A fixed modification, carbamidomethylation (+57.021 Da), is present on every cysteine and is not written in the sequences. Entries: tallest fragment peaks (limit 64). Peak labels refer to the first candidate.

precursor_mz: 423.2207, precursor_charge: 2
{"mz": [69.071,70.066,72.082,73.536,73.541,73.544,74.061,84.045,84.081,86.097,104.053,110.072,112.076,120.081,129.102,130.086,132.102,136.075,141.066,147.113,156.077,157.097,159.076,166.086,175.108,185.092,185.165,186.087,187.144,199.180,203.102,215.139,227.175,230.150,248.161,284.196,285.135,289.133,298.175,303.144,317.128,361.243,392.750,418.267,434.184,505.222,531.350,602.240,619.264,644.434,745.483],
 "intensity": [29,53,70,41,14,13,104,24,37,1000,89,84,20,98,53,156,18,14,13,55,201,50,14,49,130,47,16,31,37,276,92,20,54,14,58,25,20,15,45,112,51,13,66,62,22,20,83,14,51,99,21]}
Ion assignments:
  156.077 y1+ +H
  303.144 y2+ +F
  434.184 y3+ +M
  505.222 y4+ +A
  619.264 y5+ +N
  227.175 b2+ +II
  285.135 y2-H2O+
  602.240 y5-NH3+
  199.180 a2+
  186.087 internal NA
  317.128 internal NAM
  86.097 L/I immonium
  104.053 M immonium
  110.072 H immonium
  120.081 F immonium
Putative IDs:
1. IINAMFH | confident
Chemical formula: C39H60N10O9S
Calculated mass: 844.4265 Da
Precursor error: +0.4 ppm
Cleavages seen: 5 of 6
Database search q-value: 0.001
Neutral mass: 844.427 Da
Order not fixed by the main ion series: none

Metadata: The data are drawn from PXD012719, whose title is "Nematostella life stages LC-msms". The specimen is from Nematostella vectensis. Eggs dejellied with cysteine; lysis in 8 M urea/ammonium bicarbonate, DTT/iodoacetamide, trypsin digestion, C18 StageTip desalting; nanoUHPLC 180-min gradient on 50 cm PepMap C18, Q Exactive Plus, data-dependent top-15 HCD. The digesting enzyme was trypsin. Fragment m/z values are singly charged equivalents where a charge could be assigned, and as recorded otherwise.